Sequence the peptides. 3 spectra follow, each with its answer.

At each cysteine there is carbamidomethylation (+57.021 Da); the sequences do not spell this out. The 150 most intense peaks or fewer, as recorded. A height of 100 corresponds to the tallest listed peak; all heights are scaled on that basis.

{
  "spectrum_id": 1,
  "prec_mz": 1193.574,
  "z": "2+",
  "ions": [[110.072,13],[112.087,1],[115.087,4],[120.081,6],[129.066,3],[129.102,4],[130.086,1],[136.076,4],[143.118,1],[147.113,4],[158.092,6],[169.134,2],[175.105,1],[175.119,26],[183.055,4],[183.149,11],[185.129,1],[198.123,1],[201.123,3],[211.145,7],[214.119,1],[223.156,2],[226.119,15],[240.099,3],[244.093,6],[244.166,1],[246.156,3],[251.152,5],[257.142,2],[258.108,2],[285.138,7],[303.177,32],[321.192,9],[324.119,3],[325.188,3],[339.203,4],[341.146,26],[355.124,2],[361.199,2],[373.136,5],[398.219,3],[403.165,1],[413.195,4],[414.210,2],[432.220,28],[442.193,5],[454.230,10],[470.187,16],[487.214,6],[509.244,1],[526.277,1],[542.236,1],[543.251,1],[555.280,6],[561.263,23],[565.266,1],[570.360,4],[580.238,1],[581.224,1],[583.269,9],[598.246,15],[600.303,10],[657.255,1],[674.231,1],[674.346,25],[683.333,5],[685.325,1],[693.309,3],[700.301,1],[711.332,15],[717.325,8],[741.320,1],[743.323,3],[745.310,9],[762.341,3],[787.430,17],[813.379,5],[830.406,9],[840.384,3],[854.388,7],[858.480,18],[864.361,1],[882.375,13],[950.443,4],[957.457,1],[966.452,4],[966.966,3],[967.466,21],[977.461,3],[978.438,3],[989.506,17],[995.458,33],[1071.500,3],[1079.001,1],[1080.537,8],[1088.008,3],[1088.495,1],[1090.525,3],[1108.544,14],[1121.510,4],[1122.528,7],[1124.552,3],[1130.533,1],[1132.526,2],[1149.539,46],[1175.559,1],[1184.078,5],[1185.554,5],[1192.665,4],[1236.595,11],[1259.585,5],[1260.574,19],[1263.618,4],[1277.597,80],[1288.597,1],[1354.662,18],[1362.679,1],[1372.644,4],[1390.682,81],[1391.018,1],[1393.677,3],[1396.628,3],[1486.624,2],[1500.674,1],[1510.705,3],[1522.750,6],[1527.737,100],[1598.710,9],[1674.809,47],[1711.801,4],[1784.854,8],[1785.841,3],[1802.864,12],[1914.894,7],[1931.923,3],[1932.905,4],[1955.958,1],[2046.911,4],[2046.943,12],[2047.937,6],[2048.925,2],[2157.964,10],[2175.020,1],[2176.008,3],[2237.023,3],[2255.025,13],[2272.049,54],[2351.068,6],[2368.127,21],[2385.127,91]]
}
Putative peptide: LPQDEQFHLQCMALLEEGAR with an M+1 precursor
Chance of being right: 0.99
Annotation: 110.07 imm(H), 112.09 imm(R-17), 120.08 imm(F), 129.07 internal GA, 158.09 y1-17, 175.12 y1, 183.15 a2, 185.13 internal AL, 198.12 internal PQ-28, 211.15 b2, 223.16 internal HL-28, 226.12 internal PQ, 240.10 internal EQ-18, 244.09 internal QD, 246.16 y2, 251.15 internal HL, 258.11 internal EQ, 303.18 y3, 321.19 b3-18, 339.20 b3, 341.15 internal PQD, 355.12 internal QDE-18, 373.14 internal QDE, 398.22 internal FHL, 413.20 internal QFH, 414.21 y4-18, 432.22 y4, 454.23 b4, 470.19 internal PQDE, 526.28 internal QFHL, 542.24 internal EQFH, 543.25 y5-18, 555.28 a5, 561.26 y5, 565.27 b5-18, 583.27 b5, 598.25 internal PQDEQ, 674.35 y6, 683.33 a6, 711.33 b6, 745.31 internal PQDEQF, 787.43 y7, 840.38 b7-18, 957.46 y16-18^2+, 966.45 y16^2+, 967.47 a8, 977.46 b16^2+, 978.44 b8-17, 989.51 y9, 995.46 b8, 1079.00 y18-18^2+, 1088.01 y18^2+, 1090.53 b9-18, 1108.54 b9, 1149.54 y10, 1236.60 b10, 1259.59 y11-18, 1260.57 y11-17, 1277.60 y11, 1390.68 y12, 1396.63 b11, 1510.71 y13-17, 1527.74 y13, 1598.71 b13, 1674.81 y14, 1711.80 b14, 1784.85 y15-18, 1802.86 y15, 1914.89 y16-17, 1931.92 y16, 2046.94 y17, 2047.94 y17 13C, 2048.93 y17 13C2, 2157.96 y18-17, 2255.03 y19-17, 2272.05 y19, 2385.13 parent

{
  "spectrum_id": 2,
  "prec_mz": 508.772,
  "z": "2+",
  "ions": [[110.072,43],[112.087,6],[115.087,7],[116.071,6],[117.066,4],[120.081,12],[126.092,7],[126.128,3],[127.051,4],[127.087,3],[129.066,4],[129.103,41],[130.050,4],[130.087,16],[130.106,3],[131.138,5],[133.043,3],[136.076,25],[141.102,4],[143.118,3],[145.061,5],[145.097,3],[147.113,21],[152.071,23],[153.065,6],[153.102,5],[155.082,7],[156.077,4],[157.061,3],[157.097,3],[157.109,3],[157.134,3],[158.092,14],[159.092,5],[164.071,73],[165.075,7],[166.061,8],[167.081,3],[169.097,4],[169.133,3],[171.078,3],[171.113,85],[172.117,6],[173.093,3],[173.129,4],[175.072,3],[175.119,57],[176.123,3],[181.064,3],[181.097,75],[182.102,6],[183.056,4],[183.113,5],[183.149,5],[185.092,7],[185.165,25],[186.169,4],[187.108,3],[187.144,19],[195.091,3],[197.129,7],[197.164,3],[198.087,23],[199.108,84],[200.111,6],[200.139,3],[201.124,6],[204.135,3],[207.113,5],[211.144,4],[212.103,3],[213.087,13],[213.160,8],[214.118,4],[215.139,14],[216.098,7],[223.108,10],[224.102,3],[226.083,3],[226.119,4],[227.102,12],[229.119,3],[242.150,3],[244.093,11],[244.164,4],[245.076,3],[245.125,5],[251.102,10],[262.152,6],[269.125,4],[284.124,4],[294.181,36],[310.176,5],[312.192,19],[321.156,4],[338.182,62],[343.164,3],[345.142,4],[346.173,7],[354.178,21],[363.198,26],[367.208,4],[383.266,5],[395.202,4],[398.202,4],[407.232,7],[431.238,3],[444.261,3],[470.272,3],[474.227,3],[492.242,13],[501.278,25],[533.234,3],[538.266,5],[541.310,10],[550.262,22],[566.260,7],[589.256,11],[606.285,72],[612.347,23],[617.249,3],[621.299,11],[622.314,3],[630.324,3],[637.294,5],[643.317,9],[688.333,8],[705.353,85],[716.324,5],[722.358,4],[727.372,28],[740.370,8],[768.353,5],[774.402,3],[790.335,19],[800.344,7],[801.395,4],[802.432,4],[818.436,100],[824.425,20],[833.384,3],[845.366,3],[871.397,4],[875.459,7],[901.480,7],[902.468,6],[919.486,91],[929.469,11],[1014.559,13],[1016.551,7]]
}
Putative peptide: PTLVNETSR
Chance of being right: 0.99
Annotation: 112.09 imm(R-17), 157.11 y1-18, 158.09 y1-17, 171.11 a2, 172.12 a2 13C, 175.12 y1, 176.12 y1 13C, 181.10 b2-18, 182.10 b2-18 13C, 185.17 internal LV-28, 186.17 internal LV-28 13C, 187.14 internal TL-28, 197.13 internal TL-18, 199.11 b2, 200.11 b2 13C, 213.16 internal LV, 214.12 internal VN, 215.14 internal TL, 216.10 internal NE-28, 226.08 internal NE-18, 244.09 internal NE, 245.13 y2-17, 262.15 y2, 294.18 b3-18, 312.19 b3, 343.16 internal VNE, 345.14 internal NET, 346.17 y3-17, 363.20 y3, 474.23 y4-18, 492.24 y4, 589.26 y5-17, 606.29 y5, 688.33 y6-17, 705.35 y6, 818.44 y7, 901.48 y8-18, 919.49 y8

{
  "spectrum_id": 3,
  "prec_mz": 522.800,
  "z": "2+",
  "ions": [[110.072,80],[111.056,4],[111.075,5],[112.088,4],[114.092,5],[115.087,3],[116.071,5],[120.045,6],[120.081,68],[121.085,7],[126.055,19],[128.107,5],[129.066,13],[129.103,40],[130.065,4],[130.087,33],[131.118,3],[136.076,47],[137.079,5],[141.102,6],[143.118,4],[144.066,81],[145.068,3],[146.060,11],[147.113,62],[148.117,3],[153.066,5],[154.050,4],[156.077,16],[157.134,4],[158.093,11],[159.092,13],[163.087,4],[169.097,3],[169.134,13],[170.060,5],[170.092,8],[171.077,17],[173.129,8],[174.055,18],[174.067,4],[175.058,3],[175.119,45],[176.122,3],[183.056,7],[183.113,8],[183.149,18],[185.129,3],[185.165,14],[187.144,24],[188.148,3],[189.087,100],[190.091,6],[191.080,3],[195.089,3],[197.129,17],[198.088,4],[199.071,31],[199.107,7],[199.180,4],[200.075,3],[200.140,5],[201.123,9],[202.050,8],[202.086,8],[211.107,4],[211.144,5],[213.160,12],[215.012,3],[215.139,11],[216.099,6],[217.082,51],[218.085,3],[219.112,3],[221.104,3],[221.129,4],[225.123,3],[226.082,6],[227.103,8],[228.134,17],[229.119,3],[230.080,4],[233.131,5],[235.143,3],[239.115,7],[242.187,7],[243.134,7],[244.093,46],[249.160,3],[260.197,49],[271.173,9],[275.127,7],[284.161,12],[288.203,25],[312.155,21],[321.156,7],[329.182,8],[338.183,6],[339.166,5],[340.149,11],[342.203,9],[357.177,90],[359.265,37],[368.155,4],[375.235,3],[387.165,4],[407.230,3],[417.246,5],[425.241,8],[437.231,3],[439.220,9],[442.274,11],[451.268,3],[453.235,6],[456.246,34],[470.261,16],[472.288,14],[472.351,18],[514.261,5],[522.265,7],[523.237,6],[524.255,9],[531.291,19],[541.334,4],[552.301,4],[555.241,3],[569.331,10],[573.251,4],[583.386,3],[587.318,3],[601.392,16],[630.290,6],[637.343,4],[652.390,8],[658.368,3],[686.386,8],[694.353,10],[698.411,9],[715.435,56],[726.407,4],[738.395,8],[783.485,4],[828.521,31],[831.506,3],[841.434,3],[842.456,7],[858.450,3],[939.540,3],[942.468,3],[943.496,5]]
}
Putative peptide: DTLNEIVLK
Chance of being right: 0.99
Annotation: 129.10 y1-18, 130.09 y1-17, 147.11 y1, 148.12 y1 13C, 189.09 a2, 190.09 a2 13C, 199.07 b2-18, 200.08 b2-18 13C, 217.08 b2, 218.09 b2 13C, 242.19 y2-18, 260.20 y2, 312.16 b3-18, 329.18 internal TLN, 339.17 internal LNE-18, 342.20 internal EIV, 357.18 internal LNE, 359.27 y3, 456.25 internal NEIV, 470.26 internal LNEI, 472.35 y4, 555.24 b5-18, 573.25 b5, 583.39 y5-18, 601.39 y5, 698.41 y6-17, 715.44 y6, 828.52 y7

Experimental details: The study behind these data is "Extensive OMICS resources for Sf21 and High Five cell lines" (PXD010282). Species listed for the study: Spodoptera frugiperda and Trichoplusia ni. Proteolysis: trypsin. Multiply charged fragments may be listed at their singly charged m/z, since the data were charge-deconvoluted.